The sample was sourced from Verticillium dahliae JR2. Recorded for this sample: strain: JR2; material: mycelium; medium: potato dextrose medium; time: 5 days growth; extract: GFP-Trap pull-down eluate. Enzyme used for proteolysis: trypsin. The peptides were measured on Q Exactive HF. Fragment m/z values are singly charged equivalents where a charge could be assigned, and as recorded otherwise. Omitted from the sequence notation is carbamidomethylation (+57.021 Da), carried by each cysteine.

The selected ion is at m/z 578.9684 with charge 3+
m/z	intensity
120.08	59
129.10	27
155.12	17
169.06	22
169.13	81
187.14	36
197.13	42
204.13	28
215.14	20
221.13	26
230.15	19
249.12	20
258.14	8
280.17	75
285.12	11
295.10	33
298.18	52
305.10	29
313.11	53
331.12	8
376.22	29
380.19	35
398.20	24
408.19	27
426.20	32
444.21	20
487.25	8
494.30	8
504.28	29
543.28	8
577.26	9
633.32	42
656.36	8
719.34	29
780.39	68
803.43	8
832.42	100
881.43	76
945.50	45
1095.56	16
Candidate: EGGSIPVTLTFEQATGK (very strong, 99%)
Intensity explained: 51%
Backbone bonds with an ion: 10 of 16
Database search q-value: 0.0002
Protein: Peptidase M20 dimerisation domain-containing protein (BJF96_g7025, A0A2J8DQE1)
Precursor neutral mass: 1733.883 Da
Ions assigned:
120.08	59	imm F
129.10	27	y1-H2O
155.12	17	n/a
169.06	22	b2-H2O
169.13	81	n/a
187.14	36	n/a
197.13	42	n/a
204.13	28	y2
215.14	20	n/a
221.13	26	n/a
230.15	19	n/a
249.12	20	n/a
258.14	8	internal GSI
280.17	75	internal SIP-H2O
285.12	11	n/a
295.10	33	n/a
298.18	52	internal SIP
305.10	29	n/a
313.11	53	b4-H2O
331.12	8	b4
376.22	29	y4
380.19	35	n/a
398.20	24	n/a
408.19	27	n/a
426.20	32	b5-H2O
444.21	20	b5
487.25	8	y5-NH3
494.30	8	n/a
504.28	29	y5
543.28	8	n/a
577.26	9	n/a
633.32	42	y6
656.36	8	n/a
719.34	29	n/a
780.39	68	y7
803.43	8	y16(2+)
832.42	100	n/a
881.43	76	y8
945.50	45	n/a
1095.56	16	y10